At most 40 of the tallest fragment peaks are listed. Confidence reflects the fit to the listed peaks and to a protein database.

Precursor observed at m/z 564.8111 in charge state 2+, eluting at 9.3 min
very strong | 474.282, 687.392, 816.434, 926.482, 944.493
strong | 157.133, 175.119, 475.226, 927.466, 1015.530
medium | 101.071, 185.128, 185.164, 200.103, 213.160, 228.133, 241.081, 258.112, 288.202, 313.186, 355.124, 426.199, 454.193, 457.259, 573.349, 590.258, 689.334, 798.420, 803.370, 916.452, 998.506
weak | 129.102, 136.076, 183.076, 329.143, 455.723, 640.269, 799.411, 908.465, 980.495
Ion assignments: 175.119 [y1 +R]; 288.202 [y2 +L]; 474.282 [y3 +W]; 573.349 [y4 +V]; 687.392 [y5 +N]; 816.434 [y6 +E]; 944.493 [y7 +Q]; 1015.530 [y8 +A]; 185.128 [b2 +LA]; 313.186 [b3 +Q]; 457.259 [y3-17]; 798.420 [y6-18]; 799.411 [y6-17]; 926.482 [y7-18]; 927.466 [y7-17]; 998.506 [y8-17]; 157.133 [a2]; 200.103 [int. AQ]; 329.143 [int. AQE]; 101.071 [imm. Q]
ID: LAQENVWLR (0.99)
Modifications: none
Monoisotopic mass: 1127.6087 Da
Precursor mass error: -1.0 ppm
Bond coverage: 8 of 8
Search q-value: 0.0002
Neutral mass: 1127.608 Da
Residues whose order the peaks leave open: none

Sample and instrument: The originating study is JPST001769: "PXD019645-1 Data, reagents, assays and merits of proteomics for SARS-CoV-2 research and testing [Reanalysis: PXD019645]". Proteolytic enzyme: trypsin. Instrument: Orbitrap Fusion Lumos.